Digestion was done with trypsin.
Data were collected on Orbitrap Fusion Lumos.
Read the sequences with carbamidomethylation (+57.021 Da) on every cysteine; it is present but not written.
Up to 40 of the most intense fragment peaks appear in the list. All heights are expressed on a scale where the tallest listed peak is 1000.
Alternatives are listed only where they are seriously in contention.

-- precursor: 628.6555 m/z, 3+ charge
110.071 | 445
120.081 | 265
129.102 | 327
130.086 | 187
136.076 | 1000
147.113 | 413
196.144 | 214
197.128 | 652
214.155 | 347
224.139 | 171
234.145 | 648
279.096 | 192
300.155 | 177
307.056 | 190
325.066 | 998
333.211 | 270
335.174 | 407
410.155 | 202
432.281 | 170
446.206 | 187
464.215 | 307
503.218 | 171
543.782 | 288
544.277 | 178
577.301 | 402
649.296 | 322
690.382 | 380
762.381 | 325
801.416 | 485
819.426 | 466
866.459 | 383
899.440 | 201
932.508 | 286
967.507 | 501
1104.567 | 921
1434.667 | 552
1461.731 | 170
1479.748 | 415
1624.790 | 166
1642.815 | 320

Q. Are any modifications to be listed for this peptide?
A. None.

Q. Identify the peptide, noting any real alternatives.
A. QLYDFIHTSFAEVVSK - 99%

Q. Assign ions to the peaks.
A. 110.071 immonium H; 120.081 immonium F; 129.102 y1-H2O; 130.086 y1-NH3; 136.076 immonium Y; 147.113 y1; 214.155 a2; 224.139 b2-H2O; 234.145 y2; 279.096 internal-YD; 300.155 internal-AEV; 333.211 y3; 432.281 y4; 543.782 y10-H2O 2+; 544.277 y10-NH3 2+; 649.296 b5-H2O; 762.381 b6-H2O; 866.459 y8; 899.440 b7-H2O; 967.507 y9; 1104.567 y10; 1434.667 b12-H2O; 1461.731 y13-H2O; 1479.748 y13; 1624.790 y14-H2O; 1642.815 y14

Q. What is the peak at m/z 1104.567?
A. m/z 1104.567 = y10; the last 10 residues (HTSFAEVVSK), charge 1+.

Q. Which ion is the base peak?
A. m/z 136.076 is immonium Y: the immonium ion of tyrosine.